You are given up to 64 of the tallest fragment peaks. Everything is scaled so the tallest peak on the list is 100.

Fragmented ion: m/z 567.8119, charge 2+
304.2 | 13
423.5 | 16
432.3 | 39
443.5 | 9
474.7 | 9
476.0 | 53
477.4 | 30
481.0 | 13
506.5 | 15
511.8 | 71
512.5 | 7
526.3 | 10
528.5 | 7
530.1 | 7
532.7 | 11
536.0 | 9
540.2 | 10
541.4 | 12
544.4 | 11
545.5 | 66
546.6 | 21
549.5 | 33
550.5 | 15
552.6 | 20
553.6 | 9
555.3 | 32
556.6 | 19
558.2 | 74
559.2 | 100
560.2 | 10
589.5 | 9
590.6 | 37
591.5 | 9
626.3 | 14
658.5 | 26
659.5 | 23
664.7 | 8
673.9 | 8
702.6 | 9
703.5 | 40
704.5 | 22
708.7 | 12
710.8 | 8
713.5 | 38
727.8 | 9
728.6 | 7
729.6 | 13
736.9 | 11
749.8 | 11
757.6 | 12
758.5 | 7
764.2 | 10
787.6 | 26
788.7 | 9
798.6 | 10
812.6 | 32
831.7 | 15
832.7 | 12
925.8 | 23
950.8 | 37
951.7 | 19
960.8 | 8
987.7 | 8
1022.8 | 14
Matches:
  ALYEIIQER, probability 99%
Elemental formula: C51H83N13O16; Calculated mass: 1133.6081 Da; Error: +1.0 ppm; Explained intensity: 44%; Bond coverage: 7 of 8; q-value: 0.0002; Measured neutral mass: 1133.609 Da; Order not fixed by the main ion series: A1-L2
Fragment annotation: 559.2 p-H2O^2 | 545.5 y4 | 476.0 y7^2 | 703.5 b6 | 432.3 y3 | 950.8 y7 | 590.6 b5 | 477.4 b4 | 658.5 y5 | 787.6 y6 | 704.5 b6 isotope | 546.6 y4 isotope | 951.7 y7 isotope | 831.7 b7 | 304.2 y2 | 591.5 b5 isotope | 788.7 y6 isotope | 960.8 b8 | 528.5 y4-NH3

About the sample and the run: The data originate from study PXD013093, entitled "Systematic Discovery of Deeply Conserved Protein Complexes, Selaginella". The sample derives from Selaginella moellendorffii. The sample: run type: fraction series; material: green tissue; extract: native protein extract, size exclusion chromatography; fraction: SEC fraction 04. The enzyme used for digestion was trypsin. MS instrument: Orbitrap Fusion Lumos. Expect fragment mass errors of up to 0.5 m/z.